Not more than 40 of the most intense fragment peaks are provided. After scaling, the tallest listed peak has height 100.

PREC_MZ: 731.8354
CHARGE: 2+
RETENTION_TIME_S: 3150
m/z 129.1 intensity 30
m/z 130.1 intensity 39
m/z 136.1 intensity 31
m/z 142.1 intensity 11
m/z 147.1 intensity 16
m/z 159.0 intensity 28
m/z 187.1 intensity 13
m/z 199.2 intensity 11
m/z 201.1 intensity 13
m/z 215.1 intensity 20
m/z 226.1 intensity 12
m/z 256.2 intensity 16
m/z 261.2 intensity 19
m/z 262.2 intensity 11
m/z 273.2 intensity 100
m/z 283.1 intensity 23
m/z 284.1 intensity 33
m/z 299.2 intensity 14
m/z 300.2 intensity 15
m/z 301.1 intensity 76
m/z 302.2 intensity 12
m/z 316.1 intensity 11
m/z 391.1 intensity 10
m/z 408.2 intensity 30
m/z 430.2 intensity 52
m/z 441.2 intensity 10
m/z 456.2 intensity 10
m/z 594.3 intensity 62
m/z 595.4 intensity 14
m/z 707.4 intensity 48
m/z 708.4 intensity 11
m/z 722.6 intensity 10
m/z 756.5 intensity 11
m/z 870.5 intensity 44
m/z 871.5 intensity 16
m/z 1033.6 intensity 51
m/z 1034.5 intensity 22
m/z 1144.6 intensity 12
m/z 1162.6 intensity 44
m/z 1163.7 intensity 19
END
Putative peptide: NWEYYIGEFNK
Assignment confidence: 99%
PTMs: none | Chemical formula: C70H91N15O20 | Precursor error: -0.2 ppm | Intensity explained: 77% | Bond coverage: 8 of 10 | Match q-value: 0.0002 | Protein match: Extracellular solute-binding protein family 1 (Ccel_2997, B8I8V9) | Position in protein: 73-83 | Organism: Ruminiclostridium cellulolyticum | Measured neutral mass: 1461.656 Da | Order not fixed by the main ion series: N1-W2, G7-E8
Peak assignments:
147.1 → y(1)+
261.2 → y(2)+
408.2 → y(3)+
594.3 → y(5)+
707.4 → y(6)+
870.5 → y(7)+
1033.6 → y(8)+
1162.6 → y(9)+
301.1 → b(2)+
430.2 → b(3)+
756.5 → b(5)+
129.1 → y(1)-H2O+
1144.6 → y(9)-H2O+
283.1 → b(2)-H2O+
284.1 → b(2)-NH3+
273.2 → a(2)+
136.1 → Imm-Y
159.0 → Imm-W
595.4 → y(5)+ isotope
708.4 → y(6)+ isotope
871.5 → y(7)+ isotope
1034.5 → y(8)+ isotope
1163.7 → y(9)+ isotope

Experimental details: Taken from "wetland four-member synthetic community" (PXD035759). Experimental condition: organism: Ruminiclostridium cellulolyticum + Desulfovibrio vulgaris + Methanospirillum hungatei + Methanosaeta concilii; strain: H10 + Hildenborough + JF-1 + GP6; material: cells (quad-culture cell pellet); medium: modified VM medium with 10 g/L cellulose. The peptides result from digestion with trypsin. Spectra from LTQ Orbitrap Elite, fragmentation method HCD. Fragment m/z values are accurate only to about 0.5.